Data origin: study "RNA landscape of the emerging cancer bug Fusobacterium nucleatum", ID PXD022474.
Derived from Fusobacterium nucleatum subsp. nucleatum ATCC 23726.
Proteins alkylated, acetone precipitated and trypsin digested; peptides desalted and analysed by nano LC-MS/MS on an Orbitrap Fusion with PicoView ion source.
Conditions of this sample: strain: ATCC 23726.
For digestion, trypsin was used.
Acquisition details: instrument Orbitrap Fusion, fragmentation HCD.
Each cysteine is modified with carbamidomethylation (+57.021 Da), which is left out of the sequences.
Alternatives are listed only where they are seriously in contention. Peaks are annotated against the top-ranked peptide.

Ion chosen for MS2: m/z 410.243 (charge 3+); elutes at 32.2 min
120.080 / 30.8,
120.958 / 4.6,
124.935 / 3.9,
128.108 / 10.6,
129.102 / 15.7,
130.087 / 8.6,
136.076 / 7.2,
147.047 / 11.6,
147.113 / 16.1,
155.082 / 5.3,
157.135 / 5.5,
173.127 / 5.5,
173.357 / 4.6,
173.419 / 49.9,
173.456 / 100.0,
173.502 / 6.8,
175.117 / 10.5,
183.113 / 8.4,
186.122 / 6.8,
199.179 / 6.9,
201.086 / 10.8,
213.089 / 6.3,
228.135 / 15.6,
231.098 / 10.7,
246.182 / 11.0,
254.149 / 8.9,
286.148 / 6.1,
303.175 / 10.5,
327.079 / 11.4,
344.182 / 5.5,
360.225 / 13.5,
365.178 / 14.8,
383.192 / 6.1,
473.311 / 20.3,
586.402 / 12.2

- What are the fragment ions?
  147.113 = y1 +K, 246.182 = y2 +V, 360.225 = y3 +N, 473.311 = y4 +L, 586.402 = y5 +I, 201.086 = b2 +EA, 129.102 = y1-H2O, 130.087 = y1-NH3, 383.192 = b4-H2O, 344.182 = internal-TEI

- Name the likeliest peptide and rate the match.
    EAVTEIILNVK: firm, 99%

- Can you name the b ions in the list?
  b2.

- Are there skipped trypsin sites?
  No missed sites.